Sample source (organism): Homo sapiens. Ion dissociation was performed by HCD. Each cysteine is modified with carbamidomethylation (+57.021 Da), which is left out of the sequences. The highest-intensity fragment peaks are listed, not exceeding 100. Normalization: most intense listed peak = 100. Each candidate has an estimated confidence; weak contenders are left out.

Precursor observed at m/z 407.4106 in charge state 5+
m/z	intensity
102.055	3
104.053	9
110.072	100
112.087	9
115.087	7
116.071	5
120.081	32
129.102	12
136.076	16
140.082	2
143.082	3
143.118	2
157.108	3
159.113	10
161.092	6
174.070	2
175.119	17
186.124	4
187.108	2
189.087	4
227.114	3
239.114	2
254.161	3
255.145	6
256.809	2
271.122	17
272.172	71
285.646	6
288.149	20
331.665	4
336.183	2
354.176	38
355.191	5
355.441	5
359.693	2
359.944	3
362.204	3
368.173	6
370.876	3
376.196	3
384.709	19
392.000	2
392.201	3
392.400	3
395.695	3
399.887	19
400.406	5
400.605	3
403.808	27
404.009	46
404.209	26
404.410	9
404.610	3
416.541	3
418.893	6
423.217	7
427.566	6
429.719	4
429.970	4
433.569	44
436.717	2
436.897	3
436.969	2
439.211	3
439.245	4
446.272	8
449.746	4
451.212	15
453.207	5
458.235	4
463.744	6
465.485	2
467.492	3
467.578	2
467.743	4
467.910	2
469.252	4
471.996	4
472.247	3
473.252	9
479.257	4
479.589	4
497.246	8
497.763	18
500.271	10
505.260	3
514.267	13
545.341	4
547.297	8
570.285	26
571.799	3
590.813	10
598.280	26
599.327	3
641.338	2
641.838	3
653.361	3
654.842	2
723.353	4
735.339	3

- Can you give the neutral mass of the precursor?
  The value is 2032.017 Da, the product of (m/z − 1.00728) and 5.

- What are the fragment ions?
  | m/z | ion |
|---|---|
| 175.119 | y1 +R |
| 272.172 | y2 +P |
| 458.235 | y4 +GE |
| 336.183 | y6^2 +GR |
| 384.709 | y7^2 +P |
| 256.809 | y7^3 |
| 370.876 | y10^3 +VSR |
| 599.327 | y11^2 +S |
| 399.887 | y11^3 |
| 433.569 | y12^3 +T |
| 479.257 | y13^3 +H |
| 288.149 | b2 +MR |
| 451.212 | b3 +Y |
| 598.280 | b4 +F |
| 735.339 | b5 +H |
| 368.173 | b5^2 |
| 157.108 | y1-18 |
| 254.161 | y2-18 |
| 255.145 | y2-17 |
| 376.196 | y7-17^2 |
| 497.763 | y9-17^2 |
| 547.297 | y10-17^2 |
| 590.813 | y11-17^2 |
| 641.338 | y12-17^2 |
| 271.122 | b2-17 |
| 453.207 | b7-18^2 |
| 423.217 | a3 |
| 570.285 | a4 |
| 403.808 | parent-18^5 |
| 404.009 | parent-17^5 |
| 159.113 | SV-28 internal |
| 161.092 | TS-28 internal |
| 187.108 | SV internal |
| 189.087 | TS internal |
| 239.114 | HT internal |
| 497.246 | PGRGE internal |
| 102.055 | immonium E |
| 104.053 | immonium M |
| 110.072 | immonium H |
| 112.087 | immonium R-17 |
| 120.081 | immonium F |
| 136.076 | immonium Y |
| 404.209 | parent-17^5 13C |
| 404.410 | parent-17^5 13C2 |
| 404.610 | parent-17^5 13C3 |
| 479.589 | y13^3 13C |
| 641.838 | y12-17^2 13C |

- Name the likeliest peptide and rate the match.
  * MRYFHTSVSRPGRGEPR - firm, 99%

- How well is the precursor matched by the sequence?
  We calculate m/z 407.4107, so the error is -0.4 ppm.

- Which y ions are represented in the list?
  y1, y2, y4, y6, y7, y10, y11, y12 and y13.

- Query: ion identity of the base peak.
  The ion immonium H gives the peak at m/z 110.072; it corresponds to the immonium ion of histidine.

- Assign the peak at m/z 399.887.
  The m/z 399.887 peak is y11^3, meaning the last 11 residues (SVSRPGRGEPR), charge 3+.